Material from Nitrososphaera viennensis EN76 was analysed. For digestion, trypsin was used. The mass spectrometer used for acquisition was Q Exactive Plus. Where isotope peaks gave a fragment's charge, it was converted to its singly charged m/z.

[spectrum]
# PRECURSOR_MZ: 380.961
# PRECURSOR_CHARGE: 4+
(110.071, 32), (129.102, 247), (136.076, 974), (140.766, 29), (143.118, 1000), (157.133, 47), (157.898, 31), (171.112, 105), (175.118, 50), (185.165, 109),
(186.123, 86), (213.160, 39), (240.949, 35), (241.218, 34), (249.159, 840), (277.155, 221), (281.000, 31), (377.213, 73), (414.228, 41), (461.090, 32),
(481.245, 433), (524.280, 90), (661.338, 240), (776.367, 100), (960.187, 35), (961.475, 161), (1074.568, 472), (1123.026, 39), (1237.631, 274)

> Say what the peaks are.
143.12: a2 | 136.08: imm. Y | 249.16: LY-28 internal | 1074.57: y9 | 481.25: y8^2+ | 1237.63: y10 | 661.34: y5 | 277.16: LY internal | 961.48: y8 | 185.17: VL-28 internal | 171.11: b2 | 776.37: y6 | 524.28: y4 | 186.12: GK internal | 377.21: y3 | 175.12: y1 | 213.16: VL internal | 110.07: imm. H

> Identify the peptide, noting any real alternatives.
AVLYIGKDHFTTR
Confidence: 0.99
Also possible: none